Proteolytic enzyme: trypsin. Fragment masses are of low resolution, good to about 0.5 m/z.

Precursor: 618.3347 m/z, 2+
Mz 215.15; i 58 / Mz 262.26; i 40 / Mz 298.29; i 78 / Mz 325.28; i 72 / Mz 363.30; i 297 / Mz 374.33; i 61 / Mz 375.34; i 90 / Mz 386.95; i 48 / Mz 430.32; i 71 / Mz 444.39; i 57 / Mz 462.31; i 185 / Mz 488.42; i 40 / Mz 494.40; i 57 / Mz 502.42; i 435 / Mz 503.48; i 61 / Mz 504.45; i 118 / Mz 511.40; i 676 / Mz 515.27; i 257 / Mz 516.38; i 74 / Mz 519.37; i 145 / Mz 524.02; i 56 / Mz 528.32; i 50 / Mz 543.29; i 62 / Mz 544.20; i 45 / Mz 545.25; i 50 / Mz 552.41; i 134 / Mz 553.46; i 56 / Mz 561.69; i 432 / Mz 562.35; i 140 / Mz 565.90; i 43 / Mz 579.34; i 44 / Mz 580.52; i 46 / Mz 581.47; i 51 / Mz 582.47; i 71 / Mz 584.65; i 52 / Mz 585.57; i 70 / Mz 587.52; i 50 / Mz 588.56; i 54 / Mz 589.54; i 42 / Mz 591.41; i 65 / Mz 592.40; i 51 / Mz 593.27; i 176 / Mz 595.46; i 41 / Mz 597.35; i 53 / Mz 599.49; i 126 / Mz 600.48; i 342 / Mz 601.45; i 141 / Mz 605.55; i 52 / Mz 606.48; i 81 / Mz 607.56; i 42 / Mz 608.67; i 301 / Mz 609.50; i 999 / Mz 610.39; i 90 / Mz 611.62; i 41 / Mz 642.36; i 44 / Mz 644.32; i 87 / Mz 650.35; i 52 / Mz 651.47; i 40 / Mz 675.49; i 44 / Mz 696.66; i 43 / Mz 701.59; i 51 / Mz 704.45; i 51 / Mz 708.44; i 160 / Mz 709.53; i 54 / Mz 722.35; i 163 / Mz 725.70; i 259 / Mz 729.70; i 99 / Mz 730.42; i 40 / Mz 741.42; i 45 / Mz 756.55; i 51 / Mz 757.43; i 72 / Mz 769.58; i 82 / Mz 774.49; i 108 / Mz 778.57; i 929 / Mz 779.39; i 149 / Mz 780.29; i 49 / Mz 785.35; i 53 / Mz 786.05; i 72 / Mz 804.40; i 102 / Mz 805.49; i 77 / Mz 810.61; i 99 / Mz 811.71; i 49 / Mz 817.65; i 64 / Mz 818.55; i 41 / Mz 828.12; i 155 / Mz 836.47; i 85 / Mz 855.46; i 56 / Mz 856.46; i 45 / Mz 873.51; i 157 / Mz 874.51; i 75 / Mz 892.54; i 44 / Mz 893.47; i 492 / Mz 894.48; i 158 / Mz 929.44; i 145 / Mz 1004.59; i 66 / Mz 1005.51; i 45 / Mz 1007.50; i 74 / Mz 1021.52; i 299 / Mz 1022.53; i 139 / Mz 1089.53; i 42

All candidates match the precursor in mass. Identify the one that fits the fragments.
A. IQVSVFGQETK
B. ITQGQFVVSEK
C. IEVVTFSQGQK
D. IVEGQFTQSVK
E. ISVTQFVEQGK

Choose B, ITQGQFVVSEK. Matched b and y ions per candidate: 4 for A, 14 for B, 3 for C, 5 for D and 2 for E.

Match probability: 0.99
Peak assignments: 609.50 (precursor-H2O²⁺) | 511.40 (y9²⁺) | 893.47 (y8) | 502.42 (y9-H2O²⁺) | 561.69 (y10²⁺) | 1021.52 (y9) | 363.30 (y3) | 462.31 (y4) | 708.44 (y6) | 894.48 (y8 iso1) | 873.51 (b8) | 1022.53 (y9 iso1) | 774.49 (b7) | 836.47 (y7) | 874.51 (b8 iso1) | 325.28 (b3-H2O) | 757.43 (b7-NH3) | 1004.59 (y9-NH3) | 215.15 (b2) | 855.46 (b8-H2O) | 709.53 (y6 iso1) | 528.32 (b5) | 1005.51 (y9-NH3 iso1) | 675.49 (b6) | 1089.53 (b10)